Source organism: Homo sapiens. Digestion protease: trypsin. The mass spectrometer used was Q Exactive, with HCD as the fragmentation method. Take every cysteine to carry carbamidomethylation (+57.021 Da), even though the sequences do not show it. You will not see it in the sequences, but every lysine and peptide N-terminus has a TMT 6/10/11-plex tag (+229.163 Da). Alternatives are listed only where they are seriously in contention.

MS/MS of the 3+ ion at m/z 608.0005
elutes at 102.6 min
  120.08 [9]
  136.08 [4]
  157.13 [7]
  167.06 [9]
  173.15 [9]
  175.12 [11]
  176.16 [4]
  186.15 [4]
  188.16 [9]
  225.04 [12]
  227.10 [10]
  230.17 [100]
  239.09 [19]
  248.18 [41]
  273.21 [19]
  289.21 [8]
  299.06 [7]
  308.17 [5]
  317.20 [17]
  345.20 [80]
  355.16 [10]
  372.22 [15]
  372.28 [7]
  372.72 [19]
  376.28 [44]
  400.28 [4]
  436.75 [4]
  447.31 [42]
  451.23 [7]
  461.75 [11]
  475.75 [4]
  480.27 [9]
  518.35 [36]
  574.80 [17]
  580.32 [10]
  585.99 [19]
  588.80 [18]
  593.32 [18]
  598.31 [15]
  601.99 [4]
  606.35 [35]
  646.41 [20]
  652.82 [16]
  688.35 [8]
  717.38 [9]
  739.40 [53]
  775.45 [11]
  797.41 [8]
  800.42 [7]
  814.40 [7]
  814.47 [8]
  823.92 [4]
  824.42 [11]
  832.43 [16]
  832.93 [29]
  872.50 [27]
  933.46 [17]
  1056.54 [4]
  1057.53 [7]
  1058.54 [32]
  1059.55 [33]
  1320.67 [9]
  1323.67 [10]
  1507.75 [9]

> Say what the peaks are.
120.08 → imm F
230.17 → tag ion
308.17 → b3(2+)
317.20 → a1
345.20 → b1
355.16 → internal-PEQ
376.28 → y1
447.31 → y2
475.75 → b6(2+)
518.35 → y3
588.80 → b8(2+)
598.31 → b3-NH3
601.99 → prec-H2O(3+)
646.41 → y4
652.82 → b9(2+)
688.35 → b10(2+)
739.40 → y11(2+)
775.45 → y5
872.50 → y6
933.46 → b6-NH3

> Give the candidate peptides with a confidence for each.
N(deam)NRFSTPEQAAK
P(correct): 0.99
Runners-up: none close

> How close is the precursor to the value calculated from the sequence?
Referenced to the computed m/z of 608.0002, the error is +0.6 ppm.